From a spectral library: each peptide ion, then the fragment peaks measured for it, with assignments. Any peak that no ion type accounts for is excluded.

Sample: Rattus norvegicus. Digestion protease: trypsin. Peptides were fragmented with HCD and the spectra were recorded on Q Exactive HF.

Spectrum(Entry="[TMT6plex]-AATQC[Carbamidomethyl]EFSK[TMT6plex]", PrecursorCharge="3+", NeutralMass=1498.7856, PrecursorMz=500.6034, ms2=[
    (101.072, 11, "immonium Q"),
    (102.056, 20, "immonium E"),
    (120.081, 58, "immonium F"),
    (133.043, 27, "immonium C(cam)"),
    (230.171, 100, "tag ion"),
    (301.207, 10, "b1"),
    (372.245, 18, "b2"),
    (376.276, 70, "y1"),
    (455.277, 14, "b3-H2O"),
    (463.309, 69, "y2"),
    (573.356, 7, "a4"),
    (601.351, 33, "b4"),
    (610.377, 51, "y3"),
    (761.380, 7, "b5"),
    (890.419, 13, "b6")
])
Assignment confidence: secure, 99%

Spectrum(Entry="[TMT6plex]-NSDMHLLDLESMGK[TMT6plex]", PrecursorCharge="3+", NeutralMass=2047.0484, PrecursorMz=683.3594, ms2=[
    (110.072, 100, "immonium H"),
    (230.170, 47, "tag ion"),
    (376.276, 60, "y1"),
    (407.690, 62, "b5(2+)"),
    (433.298, 28, "y2"),
    (464.233, 30, "b6(2+)"),
    (546.273, 26, "b3"),
    (564.338, 16, "y3"),
    (578.287, 53, "b8(2+)"),
    (651.370, 41, "y4"),
    (780.416, 23, "y5"),
    (893.502, 12, "y6"),
    (1008.527, 17, "y7"),
    (1121.604, 12, "y8")
])
Assignment confidence: secure, 99%

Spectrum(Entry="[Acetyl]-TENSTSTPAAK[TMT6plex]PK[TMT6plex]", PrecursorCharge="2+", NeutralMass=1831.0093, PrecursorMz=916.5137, ms2=[
    (226.083, 4, "internal EN-H2O"),
    (230.170, 23, "tag ion"),
    (244.093, 13, "internal EN"),
    (255.097, 12, "b2-H2O"),
    (273.108, 6, "b2"),
    (369.142, 5, "b3-H2O"),
    (376.275, 6, "y1"),
    (387.151, 21, "b3"),
    (446.191, 4, "a4"),
    (455.321, 5, "y2-H2O"),
    (456.173, 17, "b4-H2O"),
    (473.329, 86, "y2"),
    (474.184, 27, "b4"),
    (535.362, 57, "y6(2+)"),
    (557.219, 29, "b5-H2O"),
    (585.883, 14, "y7(2+)"),
    (597.389, 15, "internal PAAK[TMT6plex]"),
    (629.401, 12, "y8(2+)"),
    (644.255, 8, "b6-H2O"),
    (679.926, 8, "y9(2+)"),
    (723.442, 11, "y10(2+)"),
    (745.303, 9, "b7-H2O"),
    (780.461, 12, "y11(2+)"),
    (830.588, 16, "y3"),
    (844.984, 7, "y12(2+)"),
    (901.629, 14, "y4"),
    (907.509, 13, "precursor-H2O(2+)"),
    (908.004, 26, "precursor-NH3(2+)"),
    (1069.715, 100, "y6"),
    (1170.771, 15, "y7"),
    (1257.797, 15, "y8"),
    (1358.845, 7, "y9"),
    (1359.687, 22, "b11")
])
Assignment confidence: secure, 99%

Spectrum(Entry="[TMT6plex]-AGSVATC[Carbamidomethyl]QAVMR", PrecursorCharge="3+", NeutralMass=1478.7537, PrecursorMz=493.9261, ms2=[
    (101.071, 17, "immonium Q"),
    (112.087, 11, "immonium R-NH3"),
    (133.043, 29, "immonium C(cam)"),
    (158.092, 24, "y1-NH3"),
    (175.119, 100, "y1"),
    (230.170, 77, "tag ion"),
    (306.159, 10, "y2"),
    (405.226, 16, "y3"),
    (445.260, 46, "b3"),
    (476.268, 42, "y4"),
    (516.337, 20, "a4"),
    (544.330, 63, "b4"),
    (587.293, 11, "y5-NH3"),
    (604.323, 53, "y5"),
    (615.367, 57, "b5"),
    (698.402, 10, "b6-H2O"),
    (716.413, 16, "b6"),
    (764.355, 25, "y6")
])
Assignment confidence: secure, 99%

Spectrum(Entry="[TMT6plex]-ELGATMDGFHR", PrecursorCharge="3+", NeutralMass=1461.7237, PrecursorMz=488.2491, ms2=[
    (104.054, 5, "immonium M"),
    (110.072, 100, "immonium H"),
    (112.088, 6, "immonium R-NH3"),
    (120.081, 16, "immonium F"),
    (158.092, 5, "y1-NH3"),
    (175.119, 30, "y1"),
    (230.171, 35, "tag ion"),
    (472.301, 5, "b2"),
    (516.273, 8, "y4"),
    (529.321, 8, "b3"),
    (600.359, 11, "b4"),
    (631.297, 9, "y5"),
    (701.407, 7, "b5")
])
Assignment confidence: secure, 98%